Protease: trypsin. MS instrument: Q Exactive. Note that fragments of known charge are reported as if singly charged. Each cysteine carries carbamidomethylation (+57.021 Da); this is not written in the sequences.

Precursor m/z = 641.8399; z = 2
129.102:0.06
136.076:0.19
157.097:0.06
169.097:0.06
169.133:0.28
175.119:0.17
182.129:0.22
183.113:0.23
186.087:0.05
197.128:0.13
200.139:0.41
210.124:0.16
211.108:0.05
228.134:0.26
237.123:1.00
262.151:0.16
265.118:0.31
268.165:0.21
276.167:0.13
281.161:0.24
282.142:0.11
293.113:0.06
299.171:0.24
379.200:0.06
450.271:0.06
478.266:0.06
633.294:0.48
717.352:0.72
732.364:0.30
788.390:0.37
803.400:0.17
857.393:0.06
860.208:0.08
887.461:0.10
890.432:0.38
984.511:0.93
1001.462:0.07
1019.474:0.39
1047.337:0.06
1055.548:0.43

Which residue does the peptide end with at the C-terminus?
Arginine, written R.

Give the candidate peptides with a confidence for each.
QVAPVAPSAGETR [99%]

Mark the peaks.
int. AP at 169.097, int. PV-28 at 169.133, y1 at 175.119, int. PV at 197.128, a2 at 200.139, b2-18 at 210.124, b2-17 at 211.108, b2 at 228.134, int. VAP at 268.165, y2 at 276.167, b3-18 at 281.161, b3-17 at 282.142, b3 at 299.171, b4-17 at 379.200, b5-17 at 478.266, y7 at 717.352, y8 at 788.390, y9 at 887.461, y10 at 984.511, y11 at 1055.548

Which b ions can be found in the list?
b2 and b3.

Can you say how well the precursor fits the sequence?
Taking 641.8411 as the calculated m/z, the error equals -1.9 ppm.

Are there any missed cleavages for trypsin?
No missed sites.